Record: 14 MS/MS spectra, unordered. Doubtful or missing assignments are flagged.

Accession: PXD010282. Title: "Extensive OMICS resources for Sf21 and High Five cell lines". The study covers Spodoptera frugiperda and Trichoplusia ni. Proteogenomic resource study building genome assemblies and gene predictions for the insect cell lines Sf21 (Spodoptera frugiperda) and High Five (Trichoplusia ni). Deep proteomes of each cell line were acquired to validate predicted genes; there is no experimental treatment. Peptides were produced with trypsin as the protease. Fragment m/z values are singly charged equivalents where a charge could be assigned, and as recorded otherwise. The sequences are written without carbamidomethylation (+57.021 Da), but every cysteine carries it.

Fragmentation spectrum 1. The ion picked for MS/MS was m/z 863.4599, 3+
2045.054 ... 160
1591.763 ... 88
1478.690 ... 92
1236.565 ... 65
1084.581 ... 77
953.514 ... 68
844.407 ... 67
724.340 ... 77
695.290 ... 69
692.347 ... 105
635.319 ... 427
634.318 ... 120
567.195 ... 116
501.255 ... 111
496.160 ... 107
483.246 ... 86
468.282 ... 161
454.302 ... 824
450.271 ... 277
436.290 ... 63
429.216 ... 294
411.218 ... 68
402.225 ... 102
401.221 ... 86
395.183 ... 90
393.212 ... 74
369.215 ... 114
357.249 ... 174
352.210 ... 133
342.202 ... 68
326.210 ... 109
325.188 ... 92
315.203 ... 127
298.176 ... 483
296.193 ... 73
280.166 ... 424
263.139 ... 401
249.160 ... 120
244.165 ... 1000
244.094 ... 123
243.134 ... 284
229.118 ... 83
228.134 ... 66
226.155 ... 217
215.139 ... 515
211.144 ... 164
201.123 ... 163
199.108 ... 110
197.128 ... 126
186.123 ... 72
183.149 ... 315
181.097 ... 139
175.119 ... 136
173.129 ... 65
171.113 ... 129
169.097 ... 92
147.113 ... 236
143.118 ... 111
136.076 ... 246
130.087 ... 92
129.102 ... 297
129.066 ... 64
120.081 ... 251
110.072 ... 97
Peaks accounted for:
mz,ion
147.113,y1
357.249,y3
454.302,y4
2045.054,y19
243.134,b2
342.202,b3
129.102,y1-18
130.087,y1-17
436.290,y4-18
215.139,a2
120.081,immonium F
First choice: EIVSLSDSSSRPSVEFVAEIPPLK at M+2, probability 85%
Calculated monoisotopic mass: 2585.3588 Da; Order taken from the database: E1-I2, S4-L5, S6-I20, P22-L23

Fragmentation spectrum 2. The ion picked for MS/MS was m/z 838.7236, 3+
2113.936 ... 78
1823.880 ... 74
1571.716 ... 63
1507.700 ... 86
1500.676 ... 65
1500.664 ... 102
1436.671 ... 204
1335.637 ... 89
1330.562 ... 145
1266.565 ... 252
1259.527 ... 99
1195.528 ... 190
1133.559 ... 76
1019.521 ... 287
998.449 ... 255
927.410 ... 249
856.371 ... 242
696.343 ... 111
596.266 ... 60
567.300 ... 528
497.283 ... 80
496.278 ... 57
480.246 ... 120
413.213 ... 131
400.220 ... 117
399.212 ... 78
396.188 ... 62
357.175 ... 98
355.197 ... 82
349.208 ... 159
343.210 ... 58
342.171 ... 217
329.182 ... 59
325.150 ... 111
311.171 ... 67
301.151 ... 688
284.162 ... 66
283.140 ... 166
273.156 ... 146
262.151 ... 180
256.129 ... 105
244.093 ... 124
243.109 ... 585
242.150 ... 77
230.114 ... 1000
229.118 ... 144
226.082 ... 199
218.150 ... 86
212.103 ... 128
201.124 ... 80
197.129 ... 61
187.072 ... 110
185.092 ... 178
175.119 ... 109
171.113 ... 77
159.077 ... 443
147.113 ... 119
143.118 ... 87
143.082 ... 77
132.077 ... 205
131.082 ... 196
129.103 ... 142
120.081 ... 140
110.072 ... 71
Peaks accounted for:
mz,ion
175.119,y1
262.151,y2
399.212,y3
567.300,y5
696.343,y6
856.371,y7
927.410,y8
998.449,y9
1259.527,y11
1330.562,y12
1500.664,y14
1571.716,y15
2113.936,y21
159.077,b2
230.114,b3
301.151,b4
400.220,b5
1195.528,y11-64
1266.565,y12-64
1436.671,y14-64
1507.700,y15-64
212.103,b3-18
283.140,b4-18
131.082,a2
273.156,a4
143.082,internal AA
143.118,internal AV-28
171.113,internal AV
187.072,internal GE
226.082,internal GEG-18
242.150,internal AAV
244.093,internal GEG
357.175,internal AVGE
110.072,immonium H
First choice: SAAAVGEGGELAGLANM[+15.9949]AACEPAHSR at M+1, probability 99%
Calculated monoisotopic mass: 2512.1435 Da; Order taken from the database: S1-A2, G6-L11, G13-L14, N16-M17, P22-A23

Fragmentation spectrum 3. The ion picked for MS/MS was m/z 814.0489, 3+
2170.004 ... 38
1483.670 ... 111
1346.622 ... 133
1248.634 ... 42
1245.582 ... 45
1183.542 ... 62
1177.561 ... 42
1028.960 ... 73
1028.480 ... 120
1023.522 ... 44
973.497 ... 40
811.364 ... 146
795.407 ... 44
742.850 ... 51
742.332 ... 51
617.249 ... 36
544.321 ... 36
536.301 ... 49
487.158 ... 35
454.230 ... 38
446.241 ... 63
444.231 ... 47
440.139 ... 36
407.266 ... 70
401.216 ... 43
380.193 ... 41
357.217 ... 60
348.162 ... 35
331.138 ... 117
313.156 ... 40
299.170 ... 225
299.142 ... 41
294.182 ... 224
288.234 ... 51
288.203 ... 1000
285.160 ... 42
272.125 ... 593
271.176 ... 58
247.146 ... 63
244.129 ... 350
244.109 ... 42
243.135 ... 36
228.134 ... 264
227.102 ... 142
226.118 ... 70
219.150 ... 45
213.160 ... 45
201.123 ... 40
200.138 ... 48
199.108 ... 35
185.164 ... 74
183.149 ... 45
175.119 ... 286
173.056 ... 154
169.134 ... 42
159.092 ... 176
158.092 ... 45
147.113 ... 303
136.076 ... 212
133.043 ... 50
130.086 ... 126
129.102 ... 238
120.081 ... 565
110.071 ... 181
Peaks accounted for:
mz,ion
147.113,y1
294.182,y2
407.266,y3
536.301,y4
811.364,y6
1023.522,y8
1183.542,y9
1346.622,y10
1483.670,y11
742.332,y11^2
1028.480,y16^2
173.056,b2
272.125,b3
129.102,y1-18
130.086,y1-17
454.230,b5-18
244.129,a3
185.164,internal VL-28
201.123,internal LS
213.160,internal VL
243.135,internal LE
244.109,internal GW
331.138,internal SGW
380.193,internal LEH
110.071,immonium H
120.081,immonium F
133.043,immonium C(cam)
136.076,immonium Y
159.092,immonium W
First choice: N[+0.9840]GVLSGWLEHYCLVCDELFK, probability 90%
Calculated monoisotopic mass: 2439.1239 Da; Precursor error: +0.4 ppm; Order taken from the database: N1-G2, S5-E9, L13-V14, C15-D16

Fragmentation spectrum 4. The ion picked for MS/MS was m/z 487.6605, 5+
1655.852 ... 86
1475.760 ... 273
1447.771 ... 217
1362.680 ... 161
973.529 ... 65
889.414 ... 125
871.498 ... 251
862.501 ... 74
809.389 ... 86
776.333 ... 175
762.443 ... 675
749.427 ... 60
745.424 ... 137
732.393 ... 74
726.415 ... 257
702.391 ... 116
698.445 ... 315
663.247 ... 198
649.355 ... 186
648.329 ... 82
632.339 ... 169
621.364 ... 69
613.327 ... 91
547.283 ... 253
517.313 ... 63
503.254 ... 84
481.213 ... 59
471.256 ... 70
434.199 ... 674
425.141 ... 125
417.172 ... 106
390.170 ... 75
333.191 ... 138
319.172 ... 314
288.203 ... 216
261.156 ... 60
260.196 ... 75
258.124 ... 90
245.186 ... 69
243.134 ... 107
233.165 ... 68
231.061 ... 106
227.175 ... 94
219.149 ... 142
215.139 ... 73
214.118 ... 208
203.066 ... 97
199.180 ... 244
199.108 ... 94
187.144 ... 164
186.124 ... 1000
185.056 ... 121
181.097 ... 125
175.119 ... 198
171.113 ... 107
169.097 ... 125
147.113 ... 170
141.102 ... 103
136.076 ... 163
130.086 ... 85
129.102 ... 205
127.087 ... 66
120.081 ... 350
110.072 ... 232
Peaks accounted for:
mz,ion
175.119,y1
319.172,y3
434.199,y4
547.283,y5
648.329,y6
425.141,b4
663.247,b6
776.333,b7
889.414,b8
1362.680,b12
1475.760,b13
417.172,y4-17
471.256,y9-18^2
1655.852,b15-18
1447.771,a13
110.072,immonium H
120.081,immonium F
First choice: HGDDTHILKPTFIPTITLN[+0.9840]GSR, probability 99%
Calculated monoisotopic mass: 2433.2652 Da; Precursor error: +0.4 ppm; Order taken from the database: H1-D4, T5-H6, K9-F12, P14-I16, G20-S21

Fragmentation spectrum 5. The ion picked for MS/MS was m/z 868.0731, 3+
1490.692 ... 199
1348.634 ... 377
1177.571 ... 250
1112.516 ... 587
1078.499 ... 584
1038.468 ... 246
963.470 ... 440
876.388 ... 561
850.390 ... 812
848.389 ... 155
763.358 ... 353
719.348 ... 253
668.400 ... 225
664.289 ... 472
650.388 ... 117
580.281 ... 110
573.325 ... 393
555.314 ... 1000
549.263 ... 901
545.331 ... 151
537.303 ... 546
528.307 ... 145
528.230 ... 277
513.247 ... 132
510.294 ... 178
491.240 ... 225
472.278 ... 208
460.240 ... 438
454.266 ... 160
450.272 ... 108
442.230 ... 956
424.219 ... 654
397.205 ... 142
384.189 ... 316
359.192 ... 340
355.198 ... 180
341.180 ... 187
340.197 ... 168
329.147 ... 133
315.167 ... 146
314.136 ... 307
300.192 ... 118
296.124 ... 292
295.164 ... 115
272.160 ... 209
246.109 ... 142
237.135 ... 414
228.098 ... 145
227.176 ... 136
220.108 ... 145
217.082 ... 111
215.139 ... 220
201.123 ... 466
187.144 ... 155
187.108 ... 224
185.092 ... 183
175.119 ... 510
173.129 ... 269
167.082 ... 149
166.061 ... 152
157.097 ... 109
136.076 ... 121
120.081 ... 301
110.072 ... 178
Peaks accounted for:
mz,ion
175.119,y1
549.263,y5
664.289,y6
763.358,y7
850.390,y8
963.470,y9
1078.499,y10
1177.571,y11
1490.692,y14
237.135,b2
1112.516,b10
580.281,y11-18^2
296.124,internal EPS-18
300.192,internal LSV
314.136,internal EPS
513.247,internal PPAGW[+3.9949]
528.230,internal PSEVD
110.072,immonium H
120.081,immonium F
First choice: VHPPAGW[+3.9949]SFEPSEVDLSVDGTTDR, probability 35%

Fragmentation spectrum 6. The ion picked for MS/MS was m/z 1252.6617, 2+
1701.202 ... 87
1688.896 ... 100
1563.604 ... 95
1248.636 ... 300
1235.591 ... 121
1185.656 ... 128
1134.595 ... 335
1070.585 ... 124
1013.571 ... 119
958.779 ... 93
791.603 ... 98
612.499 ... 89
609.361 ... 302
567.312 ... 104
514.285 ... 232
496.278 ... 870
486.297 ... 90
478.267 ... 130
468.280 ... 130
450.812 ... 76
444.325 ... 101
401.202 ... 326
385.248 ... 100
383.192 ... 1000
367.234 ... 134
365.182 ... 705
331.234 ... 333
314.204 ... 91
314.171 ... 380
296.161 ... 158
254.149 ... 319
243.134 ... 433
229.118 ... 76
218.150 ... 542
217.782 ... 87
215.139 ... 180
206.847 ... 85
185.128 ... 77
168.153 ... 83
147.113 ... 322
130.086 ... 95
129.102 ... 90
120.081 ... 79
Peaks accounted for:
mz,ion
147.113,y1
218.150,y2
331.234,y3
1134.595,y10
1248.636,y11
243.134,b2
314.171,b3
401.202,b4
514.285,b5
129.102,y1-18
130.086,y1-17
314.204,y3-17
1013.571,y9-64
296.161,b3-18
383.192,b4-18
496.278,b5-18
609.361,b6-18
215.139,a2
185.128,internal IA
229.118,internal LD
120.081,immonium F
First choice: EIASIIAETLDVNGPFNM[+15.9949]QLIAK at M+1, probability 90%
Calculated monoisotopic mass: 2502.3040 Da; Order taken from the database: E1-I2, I6-V12, G14-L20

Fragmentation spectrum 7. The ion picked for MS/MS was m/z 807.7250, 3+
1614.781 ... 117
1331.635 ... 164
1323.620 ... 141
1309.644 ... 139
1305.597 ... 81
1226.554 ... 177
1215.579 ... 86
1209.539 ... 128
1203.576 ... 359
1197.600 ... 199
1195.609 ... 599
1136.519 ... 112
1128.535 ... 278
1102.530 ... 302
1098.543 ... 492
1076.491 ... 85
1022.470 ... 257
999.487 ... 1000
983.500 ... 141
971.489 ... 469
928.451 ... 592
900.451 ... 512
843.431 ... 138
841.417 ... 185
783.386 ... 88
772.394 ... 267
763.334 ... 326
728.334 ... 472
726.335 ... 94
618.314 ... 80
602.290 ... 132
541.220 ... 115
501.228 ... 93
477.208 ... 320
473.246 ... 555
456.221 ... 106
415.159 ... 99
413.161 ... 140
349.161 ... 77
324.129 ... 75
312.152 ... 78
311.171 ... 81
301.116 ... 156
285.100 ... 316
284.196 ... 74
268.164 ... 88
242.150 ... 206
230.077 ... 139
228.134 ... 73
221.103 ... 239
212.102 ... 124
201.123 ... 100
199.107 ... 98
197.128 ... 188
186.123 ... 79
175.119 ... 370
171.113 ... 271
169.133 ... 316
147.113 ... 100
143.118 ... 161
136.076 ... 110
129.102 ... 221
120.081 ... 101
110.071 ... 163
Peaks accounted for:
mz,ion
175.119,y1
728.334,y5
841.417,y6
928.451,y7
999.487,y8
1098.543,y9
1195.609,y10
1309.644,y11
285.100,b2
413.161,b3
541.220,b4
726.335,b6
1226.554,b11
1323.620,b12
477.208,y3-17
456.221,y7-17^2
221.103,b2-64
349.161,b3-64
1209.539,b11-17
1305.597,b12-18
143.118,internal VA-28
169.133,internal PV-28
171.113,internal VA
186.123,internal GK
197.128,internal PV
199.107,internal PT
201.123,internal SI
212.102,internal NP
268.164,internal PVA
311.171,internal NPV
501.228,internal PTSTN
110.071,immonium H
136.076,immonium Y
First choice: M[+15.9949]HQQGKPTSTNPVASIYAW[+31.9898]TR, probability 85%
Calculated monoisotopic mass: 2420.1543 Da; Precursor error: -0.5 ppm; Order taken from the database: M1-H2, G5-K6, P7-T10, Y17-T20

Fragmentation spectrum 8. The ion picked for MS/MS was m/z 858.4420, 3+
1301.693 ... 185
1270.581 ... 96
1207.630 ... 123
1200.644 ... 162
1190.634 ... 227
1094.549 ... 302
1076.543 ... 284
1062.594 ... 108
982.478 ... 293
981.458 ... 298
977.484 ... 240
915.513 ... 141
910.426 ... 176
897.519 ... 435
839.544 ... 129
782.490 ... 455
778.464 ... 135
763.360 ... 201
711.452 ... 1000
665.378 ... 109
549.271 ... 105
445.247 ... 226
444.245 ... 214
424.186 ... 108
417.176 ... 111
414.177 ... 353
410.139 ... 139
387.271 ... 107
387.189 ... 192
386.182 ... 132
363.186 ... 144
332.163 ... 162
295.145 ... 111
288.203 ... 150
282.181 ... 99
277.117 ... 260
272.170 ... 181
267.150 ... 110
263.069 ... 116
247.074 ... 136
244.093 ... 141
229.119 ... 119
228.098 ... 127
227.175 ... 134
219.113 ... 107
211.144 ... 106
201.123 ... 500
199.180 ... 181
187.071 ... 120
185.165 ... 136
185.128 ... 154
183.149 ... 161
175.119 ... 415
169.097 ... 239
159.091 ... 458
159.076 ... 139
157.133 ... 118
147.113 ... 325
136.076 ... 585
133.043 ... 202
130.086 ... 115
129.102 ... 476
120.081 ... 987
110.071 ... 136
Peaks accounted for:
mz,ion
175.119,y1
288.203,y2
387.271,y3
711.452,y7
782.490,y8
897.519,y9
763.360,b7
910.426,b8
981.458,b9
1094.549,b10
1207.630,b11
1200.644,y12-64
169.097,b2-17
1076.543,b10-18
244.093,internal GGE
120.081,immonium F
136.076,immonium Y
First choice: KGGEDYIFALLTGYM[+15.9949]DAPAGVVLR at M+1, probability 90%
Calculated monoisotopic mass: 2571.3043 Da; Order taken from the database: K1-I7, T12-M15, P18-V21

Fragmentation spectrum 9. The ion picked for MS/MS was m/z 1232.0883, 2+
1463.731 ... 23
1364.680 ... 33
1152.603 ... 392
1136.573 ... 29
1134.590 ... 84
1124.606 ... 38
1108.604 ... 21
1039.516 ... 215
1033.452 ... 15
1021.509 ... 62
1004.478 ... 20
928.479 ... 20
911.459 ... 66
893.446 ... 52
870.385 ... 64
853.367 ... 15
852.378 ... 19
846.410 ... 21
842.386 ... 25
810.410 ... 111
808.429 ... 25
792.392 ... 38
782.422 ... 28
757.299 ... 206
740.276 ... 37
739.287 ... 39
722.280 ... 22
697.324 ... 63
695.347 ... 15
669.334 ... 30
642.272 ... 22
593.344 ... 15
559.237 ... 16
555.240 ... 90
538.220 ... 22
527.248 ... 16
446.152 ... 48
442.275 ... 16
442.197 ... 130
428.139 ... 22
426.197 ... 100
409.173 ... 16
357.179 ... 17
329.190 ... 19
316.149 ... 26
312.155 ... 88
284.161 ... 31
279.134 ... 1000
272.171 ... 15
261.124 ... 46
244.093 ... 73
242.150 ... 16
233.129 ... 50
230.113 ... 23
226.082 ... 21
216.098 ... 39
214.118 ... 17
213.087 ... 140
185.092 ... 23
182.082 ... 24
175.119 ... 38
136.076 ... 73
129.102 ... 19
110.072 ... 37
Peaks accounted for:
mz,ion
182.082,y1
279.134,y2
442.197,y3
697.324,b7
810.410,b8
911.459,b9
1039.516,b10
1152.603,b11
1364.680,b13
261.124,y2-18
792.392,b8-18
893.446,b9-18
1021.509,b10-18
1134.590,b11-18
669.334,a7
1124.606,a11
185.092,internal PD-28
213.087,internal PD
214.118,internal VN
216.098,internal TN
226.082,internal NE-18
230.113,internal TQ
242.150,internal QI
244.093,internal NE
312.155,internal PDV
316.149,internal SDL
426.197,internal PDVN
446.152,internal NESD
555.240,internal PDVNE
642.272,internal PDVNES
110.072,immonium H
136.076,immonium Y
First choice: GSSITNHLTQIPDVNESDLYPY, probability 90%
Calculated monoisotopic mass: 2462.1601 Da; Precursor error: +0.8 ppm; Order taken from the database: G1-H7, P12-D13, V14-L19

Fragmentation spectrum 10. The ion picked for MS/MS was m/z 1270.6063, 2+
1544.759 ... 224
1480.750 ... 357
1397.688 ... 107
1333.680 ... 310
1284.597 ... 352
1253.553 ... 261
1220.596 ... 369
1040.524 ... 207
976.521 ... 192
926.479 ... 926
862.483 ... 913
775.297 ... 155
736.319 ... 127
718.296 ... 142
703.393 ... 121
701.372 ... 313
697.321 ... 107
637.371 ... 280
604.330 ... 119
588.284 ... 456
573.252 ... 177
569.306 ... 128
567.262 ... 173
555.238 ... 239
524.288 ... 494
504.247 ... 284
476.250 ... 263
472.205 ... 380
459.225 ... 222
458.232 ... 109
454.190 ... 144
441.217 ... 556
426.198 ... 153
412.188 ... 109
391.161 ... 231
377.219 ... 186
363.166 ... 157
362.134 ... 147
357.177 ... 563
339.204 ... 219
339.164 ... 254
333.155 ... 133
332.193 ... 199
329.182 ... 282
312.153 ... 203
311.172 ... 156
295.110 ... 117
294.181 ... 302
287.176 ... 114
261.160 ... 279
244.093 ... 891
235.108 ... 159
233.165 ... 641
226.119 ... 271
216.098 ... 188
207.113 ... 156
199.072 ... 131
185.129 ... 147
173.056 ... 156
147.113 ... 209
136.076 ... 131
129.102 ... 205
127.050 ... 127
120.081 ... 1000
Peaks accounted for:
mz,ion
147.113,y1
294.181,y2
441.217,y3
588.284,y4
701.372,y5
926.479,y7
1040.524,y8
1284.597,y10
1397.688,y11
1544.759,y12
261.160,b2
504.247,b5
129.102,y1-18
377.219,y3-64
524.288,y4-64
637.371,y5-64
862.483,y7-64
976.521,y8-64
1220.596,y10-64
1333.680,y11-64
1480.750,y12-64
233.165,a2
476.250,a5
244.093,internal N[+0.9840]GA
339.204,internal PQL
357.177,internal LN[+0.9840]GA
412.188,internal TYF
472.205,internal IDEN
120.081,immonium F
136.076,immonium Y
First choice: FLN[+0.9840]GALDTYFIDENPQLFM[+15.9949]FK, probability 95%
Calculated monoisotopic mass: 2539.1981 Da; Precursor error: -0.0 ppm; Order taken from the database: F1-L2, N3-A5, L6-Y9, D12-E13, P15-Q16

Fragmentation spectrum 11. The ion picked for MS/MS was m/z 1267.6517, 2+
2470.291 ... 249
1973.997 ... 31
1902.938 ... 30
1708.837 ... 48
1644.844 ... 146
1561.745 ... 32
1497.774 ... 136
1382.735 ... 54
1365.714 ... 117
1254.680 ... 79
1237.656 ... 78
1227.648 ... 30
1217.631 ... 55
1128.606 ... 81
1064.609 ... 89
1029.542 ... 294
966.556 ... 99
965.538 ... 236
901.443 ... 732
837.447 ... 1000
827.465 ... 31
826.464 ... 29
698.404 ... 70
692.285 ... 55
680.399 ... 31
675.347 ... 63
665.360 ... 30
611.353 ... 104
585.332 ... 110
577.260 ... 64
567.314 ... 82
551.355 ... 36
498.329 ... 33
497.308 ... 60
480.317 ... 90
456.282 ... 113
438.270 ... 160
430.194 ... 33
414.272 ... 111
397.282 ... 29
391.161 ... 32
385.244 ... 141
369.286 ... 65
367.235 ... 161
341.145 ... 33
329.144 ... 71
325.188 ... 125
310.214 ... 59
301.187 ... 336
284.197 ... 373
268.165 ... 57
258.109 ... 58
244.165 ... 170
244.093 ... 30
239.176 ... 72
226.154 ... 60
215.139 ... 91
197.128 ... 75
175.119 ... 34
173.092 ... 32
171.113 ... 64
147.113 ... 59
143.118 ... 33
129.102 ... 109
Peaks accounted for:
mz,ion
147.113,y1
244.165,y2
301.187,y3
414.272,y4
675.347,y6
901.443,y8
1029.542,y9
1128.606,y10
1708.837,y14
171.113,b2
284.197,b3
397.282,b4
498.329,b5
698.404,b7
826.464,b8
1973.997,b17
129.102,y1-18
226.154,y2-18
497.308,y5-64
611.353,y6-64
837.447,y8-64
965.538,y9-64
1064.609,y10-64
1254.680,y11-64
1382.735,y12-64
1497.774,y13-64
1644.844,y14-64
480.317,b5-18
551.355,b6-18
680.399,b7-18
143.118,a2
369.286,a4
268.165,internal LGP
329.144,internal AEQ
341.145,internal PEN
385.244,internal GILT
391.161,internal QFD
430.194,internal TAEQ
First choice: LGILTAEQFDQW[+3.9949]VKPENM[+15.9949]LGPK, probability 85%
Calculated monoisotopic mass: 2533.2887 Da; Precursor error: +0.1 ppm; Order taken from the database: L1-G2, A6-E7, F9-W12, P15-E16

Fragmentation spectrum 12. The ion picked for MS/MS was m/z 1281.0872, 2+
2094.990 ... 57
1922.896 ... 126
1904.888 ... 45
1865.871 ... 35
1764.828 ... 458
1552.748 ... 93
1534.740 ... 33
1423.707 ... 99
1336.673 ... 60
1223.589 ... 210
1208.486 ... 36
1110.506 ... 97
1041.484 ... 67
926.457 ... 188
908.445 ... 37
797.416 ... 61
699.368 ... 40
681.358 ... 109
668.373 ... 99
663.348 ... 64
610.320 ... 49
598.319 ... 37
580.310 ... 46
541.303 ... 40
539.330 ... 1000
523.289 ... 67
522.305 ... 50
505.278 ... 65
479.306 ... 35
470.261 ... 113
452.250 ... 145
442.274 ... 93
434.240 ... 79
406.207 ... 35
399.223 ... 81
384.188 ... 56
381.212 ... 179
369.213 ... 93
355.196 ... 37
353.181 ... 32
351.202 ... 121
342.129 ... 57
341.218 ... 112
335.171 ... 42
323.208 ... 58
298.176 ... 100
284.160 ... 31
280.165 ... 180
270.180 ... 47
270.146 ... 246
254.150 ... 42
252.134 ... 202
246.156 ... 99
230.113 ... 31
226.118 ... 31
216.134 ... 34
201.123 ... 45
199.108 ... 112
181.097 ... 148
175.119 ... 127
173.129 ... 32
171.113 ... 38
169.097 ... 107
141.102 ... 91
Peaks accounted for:
mz,ion
175.119,y1
246.156,y2
442.274,y4
539.330,y5
668.373,y6
797.416,y7
926.457,y8
1041.484,y9
1208.486,y10
169.097,b2
270.146,b3
369.213,b4
470.261,b5
541.303,b6
598.319,b7
699.368,b8
522.305,y5-17
908.445,y8-18
1110.506,y10-98
1223.589,y11-98
1336.673,y12-98
1423.707,y13-98
1552.748,y14-98
1764.828,y16-98
1865.871,y17-98
1922.896,y18-98
2094.990,y20-98
252.134,b3-18
351.202,b4-18
452.250,b5-18
523.289,b6-18
580.310,b7-18
681.358,b8-18
141.102,a2
341.218,a4
171.113,internal VA
173.129,internal TV-28
181.097,internal PT-18
199.108,internal PT
201.123,internal TV
230.113,internal TAG
280.165,internal PTV-18
298.176,internal PTV
342.129,internal PDE
399.223,internal PTVT
First choice: APTVTAGTPDESIIS[+79.9663]DEEEPPVAR, probability 99%
Calculated monoisotopic mass: 2560.1582 Da; Precursor error: +0.7 ppm; Order taken from the database: A1-P2, P9-I14, P21-V22

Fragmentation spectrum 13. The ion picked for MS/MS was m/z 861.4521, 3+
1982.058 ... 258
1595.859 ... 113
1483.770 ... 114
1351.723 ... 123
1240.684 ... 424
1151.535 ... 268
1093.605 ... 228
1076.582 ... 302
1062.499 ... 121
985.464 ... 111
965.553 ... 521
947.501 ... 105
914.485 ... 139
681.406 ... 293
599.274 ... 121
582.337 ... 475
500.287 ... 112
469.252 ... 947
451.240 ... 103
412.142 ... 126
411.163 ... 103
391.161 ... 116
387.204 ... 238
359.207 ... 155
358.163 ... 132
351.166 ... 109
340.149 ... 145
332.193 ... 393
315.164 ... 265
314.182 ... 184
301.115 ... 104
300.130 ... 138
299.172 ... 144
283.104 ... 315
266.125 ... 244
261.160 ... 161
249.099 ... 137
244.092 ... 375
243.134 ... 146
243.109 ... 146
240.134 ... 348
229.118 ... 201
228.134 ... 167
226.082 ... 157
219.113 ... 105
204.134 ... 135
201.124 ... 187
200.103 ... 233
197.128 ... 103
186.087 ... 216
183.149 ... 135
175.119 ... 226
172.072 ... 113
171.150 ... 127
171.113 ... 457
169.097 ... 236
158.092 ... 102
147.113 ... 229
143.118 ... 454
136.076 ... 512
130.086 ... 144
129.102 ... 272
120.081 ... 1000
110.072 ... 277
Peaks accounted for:
mz,ion
147.113,y1
204.134,y2
332.193,y3
469.252,y4
582.337,y5
681.406,y6
965.553,y9
1093.605,y10
1240.684,y11
1595.859,y14
1982.058,y18
171.113,b2
299.172,b3
599.274,b6
985.464,b10
129.102,y1-18
130.086,y1-17
314.182,y3-18
315.164,y3-17
451.240,y4-18
1076.582,y10-17
1351.723,y12-17
143.118,a2
158.092,internal QG-28
169.097,internal PA
172.072,internal GN
186.087,internal QG
200.103,internal AQ
219.113,internal AF
226.082,internal NE-18
228.134,internal LN
240.134,internal PAA
243.109,internal NQ
244.092,internal NE
261.160,internal FL
266.125,internal HQ
283.104,internal GNE-18
300.130,internal QGN
301.115,internal GNE
387.204,internal PAAF
500.287,internal PAAFL
110.072,immonium H
120.081,immonium F
First choice: VAQGNEPAAFLNQFQGNLVIHQGK at M+2, probability 99%
Calculated monoisotopic mass: 2579.3245 Da; Order taken from the database: V1-A2, G4-E6, P7-F10, L11-Q13, G16-L18

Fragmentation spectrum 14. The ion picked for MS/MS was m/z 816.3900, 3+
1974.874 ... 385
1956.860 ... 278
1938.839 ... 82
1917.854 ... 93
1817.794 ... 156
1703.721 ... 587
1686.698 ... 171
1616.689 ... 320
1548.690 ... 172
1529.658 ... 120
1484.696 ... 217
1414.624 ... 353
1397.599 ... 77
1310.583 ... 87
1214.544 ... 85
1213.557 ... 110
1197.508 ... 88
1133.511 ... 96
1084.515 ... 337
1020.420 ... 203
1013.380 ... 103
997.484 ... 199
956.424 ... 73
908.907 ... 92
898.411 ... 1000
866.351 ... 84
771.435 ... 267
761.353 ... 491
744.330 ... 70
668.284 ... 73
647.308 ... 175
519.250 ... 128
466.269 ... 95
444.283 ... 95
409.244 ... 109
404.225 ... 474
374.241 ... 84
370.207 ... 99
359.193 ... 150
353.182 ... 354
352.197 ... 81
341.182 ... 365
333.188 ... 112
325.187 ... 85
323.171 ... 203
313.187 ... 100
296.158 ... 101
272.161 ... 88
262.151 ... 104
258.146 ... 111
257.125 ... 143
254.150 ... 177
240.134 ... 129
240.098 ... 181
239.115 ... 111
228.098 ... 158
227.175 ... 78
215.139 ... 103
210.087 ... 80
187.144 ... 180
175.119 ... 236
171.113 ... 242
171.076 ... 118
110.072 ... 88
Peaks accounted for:
mz,ion
175.119,y1
262.151,y2
333.188,y3
404.225,y4
519.250,y5
647.308,y6
761.353,y7
898.411,y8
997.484,y9
1084.515,y10
1213.557,y11
1414.624,y13
1529.658,y14
1616.689,y15
1703.721,y16
908.907,y17^2
1917.854,y18
1974.874,y19
171.113,b2
258.146,b3
359.193,b4
744.330,y7-17
1310.583,y12-17
1397.599,y13-17
1686.698,y16-17
1956.860,y19-18
240.134,b3-18
341.182,b4-18
187.144,internal TL-28
215.139,internal TL
254.150,internal TLG-18
272.161,internal TLG
110.072,immonium H
First choice: LGSTLGTLSSDSNESVHNQDAASR at M+1, probability 99%
Calculated monoisotopic mass: 2445.1368 Da; Order taken from the database: L1-G2, S12-N13